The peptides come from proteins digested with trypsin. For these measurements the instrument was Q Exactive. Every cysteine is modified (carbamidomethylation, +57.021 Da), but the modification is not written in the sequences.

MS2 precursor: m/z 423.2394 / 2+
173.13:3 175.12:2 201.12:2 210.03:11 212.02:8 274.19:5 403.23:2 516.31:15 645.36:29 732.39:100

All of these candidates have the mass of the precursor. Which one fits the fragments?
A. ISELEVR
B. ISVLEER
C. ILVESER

Answer: A
The b and y ions that match come to 7 for A, 4 for B and 2 for C.

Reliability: near certain, 99%
Identified fragments:
173.13: a2
175.12: y1
201.12: b2
274.19: y2
403.23: y3
516.31: y4
645.36: y5
732.39: y6